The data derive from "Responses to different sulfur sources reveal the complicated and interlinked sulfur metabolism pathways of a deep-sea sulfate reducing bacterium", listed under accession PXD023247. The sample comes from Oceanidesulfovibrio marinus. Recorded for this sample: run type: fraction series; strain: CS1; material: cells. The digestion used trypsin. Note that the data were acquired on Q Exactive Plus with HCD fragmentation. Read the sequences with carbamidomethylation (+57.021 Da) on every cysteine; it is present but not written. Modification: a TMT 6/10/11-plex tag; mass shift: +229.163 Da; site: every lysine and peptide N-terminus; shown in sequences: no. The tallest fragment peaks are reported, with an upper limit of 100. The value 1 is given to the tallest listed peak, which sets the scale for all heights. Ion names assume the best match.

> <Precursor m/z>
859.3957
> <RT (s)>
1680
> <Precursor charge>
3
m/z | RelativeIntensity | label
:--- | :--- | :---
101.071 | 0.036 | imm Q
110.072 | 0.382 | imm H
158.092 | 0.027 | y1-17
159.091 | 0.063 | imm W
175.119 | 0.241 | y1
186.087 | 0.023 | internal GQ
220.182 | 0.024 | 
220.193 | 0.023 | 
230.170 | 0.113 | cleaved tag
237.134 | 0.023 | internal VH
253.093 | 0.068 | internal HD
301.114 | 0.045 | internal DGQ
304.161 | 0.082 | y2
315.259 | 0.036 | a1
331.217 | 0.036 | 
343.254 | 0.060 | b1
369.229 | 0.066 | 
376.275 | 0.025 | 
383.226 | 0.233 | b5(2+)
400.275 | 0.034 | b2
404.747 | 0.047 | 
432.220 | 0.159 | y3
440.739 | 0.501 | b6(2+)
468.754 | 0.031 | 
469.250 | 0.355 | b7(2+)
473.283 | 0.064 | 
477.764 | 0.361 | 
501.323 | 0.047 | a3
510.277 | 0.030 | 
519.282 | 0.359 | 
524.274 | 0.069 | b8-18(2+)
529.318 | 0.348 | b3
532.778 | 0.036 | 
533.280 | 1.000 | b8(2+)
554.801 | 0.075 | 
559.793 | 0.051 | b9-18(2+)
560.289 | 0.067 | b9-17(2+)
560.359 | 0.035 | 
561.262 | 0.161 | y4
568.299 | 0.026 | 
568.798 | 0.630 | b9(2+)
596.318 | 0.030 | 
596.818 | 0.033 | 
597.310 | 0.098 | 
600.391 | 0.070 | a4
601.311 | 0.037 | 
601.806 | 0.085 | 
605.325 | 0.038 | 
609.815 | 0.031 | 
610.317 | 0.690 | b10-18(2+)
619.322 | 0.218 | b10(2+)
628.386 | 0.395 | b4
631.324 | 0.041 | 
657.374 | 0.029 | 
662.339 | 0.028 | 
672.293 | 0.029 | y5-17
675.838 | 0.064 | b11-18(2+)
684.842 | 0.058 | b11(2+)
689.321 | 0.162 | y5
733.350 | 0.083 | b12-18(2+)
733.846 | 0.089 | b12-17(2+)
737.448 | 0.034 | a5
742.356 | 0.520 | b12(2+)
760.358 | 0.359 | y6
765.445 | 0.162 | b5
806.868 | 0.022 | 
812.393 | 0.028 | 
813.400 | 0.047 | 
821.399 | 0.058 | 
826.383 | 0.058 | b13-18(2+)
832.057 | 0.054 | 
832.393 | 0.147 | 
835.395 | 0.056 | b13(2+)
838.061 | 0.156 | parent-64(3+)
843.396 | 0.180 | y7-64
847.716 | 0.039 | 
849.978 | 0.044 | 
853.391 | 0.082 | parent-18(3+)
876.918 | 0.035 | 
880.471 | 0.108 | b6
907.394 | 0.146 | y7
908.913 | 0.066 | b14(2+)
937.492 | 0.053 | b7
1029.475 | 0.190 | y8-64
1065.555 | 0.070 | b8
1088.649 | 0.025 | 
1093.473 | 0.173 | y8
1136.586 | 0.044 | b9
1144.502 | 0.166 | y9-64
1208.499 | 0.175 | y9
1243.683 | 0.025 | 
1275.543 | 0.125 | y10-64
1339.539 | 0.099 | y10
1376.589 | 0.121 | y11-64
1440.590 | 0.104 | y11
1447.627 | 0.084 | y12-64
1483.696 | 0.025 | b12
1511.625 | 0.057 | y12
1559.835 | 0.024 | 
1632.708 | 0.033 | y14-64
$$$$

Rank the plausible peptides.
IGEVHDGQATMDWM[+15.9949]AQEQER [high, 99%]